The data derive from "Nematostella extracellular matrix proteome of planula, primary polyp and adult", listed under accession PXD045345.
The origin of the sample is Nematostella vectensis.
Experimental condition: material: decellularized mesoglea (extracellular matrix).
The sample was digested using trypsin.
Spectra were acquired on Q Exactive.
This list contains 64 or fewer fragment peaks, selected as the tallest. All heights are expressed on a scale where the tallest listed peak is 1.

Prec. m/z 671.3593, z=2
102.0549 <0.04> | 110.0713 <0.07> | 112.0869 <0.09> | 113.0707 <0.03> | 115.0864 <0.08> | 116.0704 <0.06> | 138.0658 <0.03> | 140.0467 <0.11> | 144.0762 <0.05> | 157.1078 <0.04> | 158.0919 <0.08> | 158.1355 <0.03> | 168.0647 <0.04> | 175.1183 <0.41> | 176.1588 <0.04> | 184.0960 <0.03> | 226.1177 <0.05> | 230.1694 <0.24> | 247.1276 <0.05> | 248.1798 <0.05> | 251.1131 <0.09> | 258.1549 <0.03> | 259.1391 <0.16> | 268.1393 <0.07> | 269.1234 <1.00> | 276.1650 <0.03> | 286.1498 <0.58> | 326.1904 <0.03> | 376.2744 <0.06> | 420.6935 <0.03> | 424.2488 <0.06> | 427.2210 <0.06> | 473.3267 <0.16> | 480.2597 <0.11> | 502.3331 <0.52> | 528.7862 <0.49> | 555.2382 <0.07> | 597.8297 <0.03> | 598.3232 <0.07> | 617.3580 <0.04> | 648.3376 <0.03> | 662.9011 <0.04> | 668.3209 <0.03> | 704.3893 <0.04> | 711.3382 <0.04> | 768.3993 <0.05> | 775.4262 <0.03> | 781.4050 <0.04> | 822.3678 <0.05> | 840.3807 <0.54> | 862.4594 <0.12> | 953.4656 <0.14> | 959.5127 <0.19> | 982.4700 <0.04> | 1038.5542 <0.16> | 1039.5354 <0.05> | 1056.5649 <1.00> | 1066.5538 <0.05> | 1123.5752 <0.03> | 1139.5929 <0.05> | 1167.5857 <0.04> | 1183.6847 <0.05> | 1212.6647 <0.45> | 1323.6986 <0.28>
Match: ERPPSASDLITR
Certainty: secure
Modifications: none
Monoisotopic mass: 1340.7048 Da
Precursor mass error: -0.6 ppm
Bond coverage: 11 of 11
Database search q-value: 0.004
Protein's organism: Nematostella vectensis
Residues the ladder does not order: none
Identified fragments:
102.0549 <0.04> a1 | 110.0713 <0.07> ? | 112.0869 <0.09> Imm-R-NH3 | 113.0707 <0.03> ? | 115.0864 <0.08> ? | 116.0704 <0.06> ? | 138.0658 <0.03> ? | 140.0467 <0.11> ? | 144.0762 <0.05> ? | 157.1078 <0.04> y1-H2O | 158.0919 <0.08> y1-NH3 | 158.1355 <0.03> ? | 168.0647 <0.04> ? | 175.1183 <0.41> y1 | 176.1588 <0.04> ? | 184.0960 <0.03> ? | 226.1177 <0.05> ? | 230.1694 <0.24> ? | 247.1276 <0.05> ? | 248.1798 <0.05> ? | 251.1131 <0.09> ? | 258.1549 <0.03> a2 | 259.1391 <0.16> y2-NH3 | 268.1393 <0.07> b2-H2O | 269.1234 <1.00> b2-NH3 | 276.1650 <0.03> y2 | 286.1498 <0.58> b2 | 326.1904 <0.03> ? | 376.2744 <0.06> ? | 420.6935 <0.03> b8^2+ | 424.2488 <0.06> ? | 427.2210 <0.06> ? | 473.3267 <0.16> ? | 480.2597 <0.11> b4 | 502.3331 <0.52> y4 | 528.7862 <0.49> y10^2+ | 555.2382 <0.07> internal-PPSASD | 597.8297 <0.03> y11-H2O^2+ | 598.3232 <0.07> y11-NH3^2+ | 617.3580 <0.04> y5 | 648.3376 <0.03> ? | 662.9011 <0.04> ? | 668.3209 <0.03> ? | 704.3893 <0.04> y6 | 711.3382 <0.04> ? | 768.3993 <0.05> ? | 775.4262 <0.03> y7 | 781.4050 <0.04> ? | 822.3678 <0.05> b8-H2O | 840.3807 <0.54> b8 | 862.4594 <0.12> y8 | 953.4656 <0.14> b9 | 959.5127 <0.19> y9 | 982.4700 <0.04> ? | 1038.5542 <0.16> y10-H2O | 1039.5354 <0.05> y10-NH3 | 1056.5649 <1.00> y10 | 1066.5538 <0.05> b10 | 1123.5752 <0.03> ? | 1139.5929 <0.05> ? | 1167.5857 <0.04> b11 | 1183.6847 <0.05> ? | 1212.6647 <0.45> y11 | 1323.6986 <0.28> ?